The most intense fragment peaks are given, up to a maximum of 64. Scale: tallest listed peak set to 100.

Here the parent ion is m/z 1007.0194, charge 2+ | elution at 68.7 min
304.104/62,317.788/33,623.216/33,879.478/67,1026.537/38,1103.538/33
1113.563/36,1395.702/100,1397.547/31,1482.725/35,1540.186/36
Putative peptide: VGLNFSPGQSFPASQAHLR
Match confidence: probable, 90%
Alternative assignments: nothing close
Formula: C90H137N27O26
Calculated monoisotopic mass: 2012.0228 Da
Matched intensity: 55%
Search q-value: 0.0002
Protein match: Alpha-2-macroglobulin (A2M, Q7SIH1)
Protein's organism: Bos taurus
Neutral mass: 2012.024 Da
Marked peaks:
304.104/62 "n/a",317.788/33 "n/a",623.216/33 "n/a",879.478/67 "y8+",1026.537/38 "y9+",1103.538/33 "n/a"
1113.563/36 "y10+",1395.702/100 "y13+",1397.547/31 "n/a",1482.725/35 "y14+",1540.186/36 "n/a"

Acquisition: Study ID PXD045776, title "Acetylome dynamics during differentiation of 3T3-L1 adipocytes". Taxon: Mus musculus. Sample conditions: strain: 3T3-L1; material: differentiating adipocyte cells; extract: acetyl-lysine peptide immunoaffinity enrichment. The peptides result from digestion with trypsin. Acquisition instrument: Q Exactive HF.